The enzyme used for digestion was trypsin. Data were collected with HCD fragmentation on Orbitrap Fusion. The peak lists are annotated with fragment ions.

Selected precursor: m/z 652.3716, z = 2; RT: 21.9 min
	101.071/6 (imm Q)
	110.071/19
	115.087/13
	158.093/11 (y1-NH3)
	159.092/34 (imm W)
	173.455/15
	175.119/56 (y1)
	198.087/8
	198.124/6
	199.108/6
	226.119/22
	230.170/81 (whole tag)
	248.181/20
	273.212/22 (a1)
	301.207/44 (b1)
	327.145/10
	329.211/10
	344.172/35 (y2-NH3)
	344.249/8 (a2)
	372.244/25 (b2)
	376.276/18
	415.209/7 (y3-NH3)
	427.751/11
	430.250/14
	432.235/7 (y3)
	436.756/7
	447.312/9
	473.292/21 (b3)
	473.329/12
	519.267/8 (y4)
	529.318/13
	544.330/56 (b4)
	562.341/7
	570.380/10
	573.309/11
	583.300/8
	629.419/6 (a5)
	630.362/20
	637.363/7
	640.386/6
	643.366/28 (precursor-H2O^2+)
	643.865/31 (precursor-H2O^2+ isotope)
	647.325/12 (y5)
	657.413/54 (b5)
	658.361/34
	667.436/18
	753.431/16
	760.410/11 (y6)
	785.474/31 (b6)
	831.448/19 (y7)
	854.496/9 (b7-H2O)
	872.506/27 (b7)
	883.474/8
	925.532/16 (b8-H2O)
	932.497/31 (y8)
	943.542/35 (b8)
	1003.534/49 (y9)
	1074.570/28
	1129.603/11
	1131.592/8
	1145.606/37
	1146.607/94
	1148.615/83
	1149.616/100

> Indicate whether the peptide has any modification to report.
Yes. Modification(s): a TMT 6/10/11-plex tag on the N-terminus.

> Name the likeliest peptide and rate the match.
(+229.16)-AATAIQSAWR (99%)

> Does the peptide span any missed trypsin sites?
Zero missed sites.

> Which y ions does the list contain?
y1, y3, y4, y5, y6, y7, y8 and y9.

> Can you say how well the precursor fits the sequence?
Referenced to the computed m/z of 652.3696, the error is +3.0 ppm.